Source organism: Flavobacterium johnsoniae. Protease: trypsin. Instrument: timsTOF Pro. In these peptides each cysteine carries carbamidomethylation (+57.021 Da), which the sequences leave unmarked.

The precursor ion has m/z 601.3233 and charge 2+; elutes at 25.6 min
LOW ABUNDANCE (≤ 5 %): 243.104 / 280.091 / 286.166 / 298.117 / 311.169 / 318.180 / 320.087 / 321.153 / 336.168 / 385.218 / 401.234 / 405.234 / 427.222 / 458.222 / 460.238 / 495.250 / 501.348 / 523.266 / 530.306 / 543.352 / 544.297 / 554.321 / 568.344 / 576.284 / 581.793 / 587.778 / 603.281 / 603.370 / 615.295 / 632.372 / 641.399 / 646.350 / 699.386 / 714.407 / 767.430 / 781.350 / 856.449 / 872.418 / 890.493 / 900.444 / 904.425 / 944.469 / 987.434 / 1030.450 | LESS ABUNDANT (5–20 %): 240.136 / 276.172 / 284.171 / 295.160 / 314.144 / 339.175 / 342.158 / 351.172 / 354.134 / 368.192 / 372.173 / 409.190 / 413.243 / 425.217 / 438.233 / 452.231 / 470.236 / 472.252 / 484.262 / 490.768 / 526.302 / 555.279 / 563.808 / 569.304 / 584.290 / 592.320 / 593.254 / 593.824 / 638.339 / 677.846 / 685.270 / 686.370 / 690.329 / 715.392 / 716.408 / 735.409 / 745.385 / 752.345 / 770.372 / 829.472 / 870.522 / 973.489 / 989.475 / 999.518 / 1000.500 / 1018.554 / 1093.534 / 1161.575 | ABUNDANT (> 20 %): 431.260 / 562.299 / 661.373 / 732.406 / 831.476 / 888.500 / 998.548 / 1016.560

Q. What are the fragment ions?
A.
ion	m/z
y9+	888.500
y7+	732.406
y6+	661.373
y5+	562.299
y4+	431.260
y8+	831.476
y10+	1016.560
p-H2O++	592.320
y10-NH3+	999.518
b3+	314.144
b5+	470.236
b4-NH3+	354.134
b5-H2O+	452.231
y7-NH3+	715.392
y3+	318.180
b6-H2O+	523.266

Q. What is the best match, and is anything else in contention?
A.
- GQQGVAVMINGK: 0.99

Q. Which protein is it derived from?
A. TonB-dependent receptor (BKM63_08565, A0A1J7CTD2), residues 91 to 102 (shared; other genes: 2).

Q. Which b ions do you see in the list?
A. b3 and b5.

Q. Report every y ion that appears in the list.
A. y3, y4, y5, y6, y7, y8, y9 and y10.